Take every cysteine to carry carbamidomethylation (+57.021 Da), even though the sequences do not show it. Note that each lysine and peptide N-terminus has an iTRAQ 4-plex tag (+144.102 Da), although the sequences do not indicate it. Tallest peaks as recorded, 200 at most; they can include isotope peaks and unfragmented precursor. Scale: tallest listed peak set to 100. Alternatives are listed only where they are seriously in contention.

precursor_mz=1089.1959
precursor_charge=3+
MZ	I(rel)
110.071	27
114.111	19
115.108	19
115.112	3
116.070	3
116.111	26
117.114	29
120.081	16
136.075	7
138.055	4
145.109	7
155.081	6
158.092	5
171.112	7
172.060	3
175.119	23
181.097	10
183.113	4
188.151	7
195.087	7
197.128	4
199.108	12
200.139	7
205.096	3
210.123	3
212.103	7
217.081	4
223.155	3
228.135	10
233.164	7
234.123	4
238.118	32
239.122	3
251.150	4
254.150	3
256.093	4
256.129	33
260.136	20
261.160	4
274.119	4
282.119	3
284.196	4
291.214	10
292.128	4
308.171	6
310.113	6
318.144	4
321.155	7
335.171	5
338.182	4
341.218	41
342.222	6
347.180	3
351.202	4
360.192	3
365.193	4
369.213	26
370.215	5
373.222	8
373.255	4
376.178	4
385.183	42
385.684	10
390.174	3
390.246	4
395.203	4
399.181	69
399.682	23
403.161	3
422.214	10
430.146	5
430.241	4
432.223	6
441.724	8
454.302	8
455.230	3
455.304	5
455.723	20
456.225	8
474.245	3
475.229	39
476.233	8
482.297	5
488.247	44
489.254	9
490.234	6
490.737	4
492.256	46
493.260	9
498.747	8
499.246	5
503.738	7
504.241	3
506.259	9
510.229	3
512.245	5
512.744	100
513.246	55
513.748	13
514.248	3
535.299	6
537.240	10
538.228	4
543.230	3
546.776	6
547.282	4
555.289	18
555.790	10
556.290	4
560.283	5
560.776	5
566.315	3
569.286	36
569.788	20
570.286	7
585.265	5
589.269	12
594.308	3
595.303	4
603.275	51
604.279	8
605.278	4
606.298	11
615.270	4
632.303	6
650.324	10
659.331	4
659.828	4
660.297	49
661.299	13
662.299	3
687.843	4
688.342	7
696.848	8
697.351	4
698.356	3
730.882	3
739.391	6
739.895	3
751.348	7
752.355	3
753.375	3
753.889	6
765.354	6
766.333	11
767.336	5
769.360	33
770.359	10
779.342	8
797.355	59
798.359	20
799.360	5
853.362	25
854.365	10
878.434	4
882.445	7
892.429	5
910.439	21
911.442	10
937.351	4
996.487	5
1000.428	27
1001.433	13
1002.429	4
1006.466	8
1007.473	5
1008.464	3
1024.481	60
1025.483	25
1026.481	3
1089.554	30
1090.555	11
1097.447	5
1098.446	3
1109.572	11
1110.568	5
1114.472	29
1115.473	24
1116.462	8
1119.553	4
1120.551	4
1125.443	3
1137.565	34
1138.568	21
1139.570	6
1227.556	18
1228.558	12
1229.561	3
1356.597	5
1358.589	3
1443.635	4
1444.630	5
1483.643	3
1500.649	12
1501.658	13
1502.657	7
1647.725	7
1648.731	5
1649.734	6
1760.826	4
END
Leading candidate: DLDN(deam)GHINIPTGILFGSEINFSCNPGYR
Confidence in the match: 99%
Lower-ranked matches: none
Mods: deamidation on N4
Molecular formula: C141[13C]3H217N38[15N]O46S
Precursor mass error: +0.8 ppm
Explained intensity: 82%
Bonds covered: 24 of 27
Fragment assignments: {"512.744": "b8++", "399.181": "b6++", "1024.481": "b8", "797.355": "b6", "513.246": "b8++ isotope", "603.275": "b4", "660.297": "b5", "492.256": "y4", "488.247": "b3", "341.218": "int(INI)", "475.229": "y4-NH3", "569.286": "b9++", "1137.565": "b9", "769.360": "a6", "256.129": "int(PTG)", "238.118": "y4-NH3++", "1114.472": "y9", "117.114": "reporter ion", "110.071": "imm. H", "1000.428": "y8", "116.111": "reporter ion", "369.213": "int(IPTG)", "853.362": "y7", "1025.483": "b8 isotope", "1115.473": "y9 isotope", "175.119": "y1", "399.682": "b6++ isotope", "910.439": "b7", "1138.568": "b9 isotope", "798.359": "b6 isotope", "569.788": "b9++ isotope", "455.723": "b7++", "260.136": "b1", "114.111": "reporter ion", "115.108": "reporter ion", "1227.556": "y10", "120.081": "imm. F", "1001.433": "y8 isotope", "1501.658": "y13 isotope", "513.748": "b8++ 2nd isotope", "661.299": "b5 isotope", "589.269": "y5-NH3", "199.108": "int(PT)", "1228.558": "y10 isotope", "1500.649": "y13", "1109.572": "a9", "606.298": "y5", "766.333": "y6", "422.214": "int(GHIN)", "854.365": "y7 isotope", "181.097": "int(PT-H2O)", "228.135": "int(IN)", "911.442": "b7 isotope", "770.359": "a6 isotope", "493.260": "y4 isotope", "489.254": "b3 isotope", "779.342": "b6-H2O", "456.225": "b7++ isotope", "373.222": "b2", "1006.466": "b8-H2O", "696.848": "b12++", "604.279": "b4 isotope", "476.233": "y4-NH3 isotope", "171.112": "int(GI)", "200.139": "int(IN-CO)", "136.075": "imm. Y", "195.087": "int(GH)", "503.738": "b8-H2O++", "212.103": "int(NP)", "570.286": "b9++ 2nd isotope", "233.164": "int(LF-CO)", "1647.725": "y14", "321.155": "y2-NH3", "882.445": "a7", "1502.657": "y13 2nd isotope", "145.109": "cleaved tag", "155.081": "int(PG)", "342.222": "int(INI) isotope", "1139.570": "b9 2nd isotope", "632.303": "a5", "310.113": "int(N(deam)GH)", "1649.734": "y14 2nd isotope", "308.171": "int(GHI)", "1097.447": "y9-NH3", "1648.731": "y14 isotope", "996.487": "a8", "560.776": "b9-NH3++", "482.297": "int(PTGIL)", "767.336": "y6 isotope", "370.215": "int(IPTG) isotope", "158.092": "y1-NH3", "1356.597": "y11", "560.283": "b9-H2O++", "1110.568": "a9 isotope", "585.265": "b4-H2O", "1007.473": "b8-H2O isotope", "892.429": "b7-H2O", "1444.630": "y12 isotope", "799.360": "b6 2nd isotope", "697.351": "b12++ isotope", "659.331": "b11-H2O++", "217.081": "int(SE)", "1443.635": "y12", "1119.553": "b9-H2O", "318.144": "int(PGY)", "274.119": "int(FGS-H2O)", "395.203": "y3", "1120.551": "b9-H2O isotope", "284.196": "int(GIL)", "659.828": "b11-H2O++ isotope", "687.843": "b12-H2O++", "251.150": "int(HI)", "365.193": "int(HIN)", "292.128": "int(FGS)", "261.160": "int(LF)", "605.278": "b4 2nd isotope", "1002.429": "y8 2nd isotope", "338.182": "y2", "514.248": "b8++ 3rd isotope", "504.241": "b8-H2O++ isotope", "1229.561": "y10 2nd isotope", "1098.446": "y9-NH3 isotope", "115.112": "reporter ion", "223.155": "int(HI-CO)", "205.096": "int(FG)", "390.174": "b6-H2O++", "1026.481": "b8 2nd isotope", "474.245": "y4-H2O", "662.299": "b5 2nd isotope"}

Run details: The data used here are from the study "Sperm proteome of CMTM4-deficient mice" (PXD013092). Organism: Mus musculus. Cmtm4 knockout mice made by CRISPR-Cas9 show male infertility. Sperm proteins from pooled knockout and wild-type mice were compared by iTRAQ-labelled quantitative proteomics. Sample details: material: sperm; itraq mix: Cmtm4 knockout and wild type. Proteolysis: trypsin. For these measurements the instrument was Q Exactive.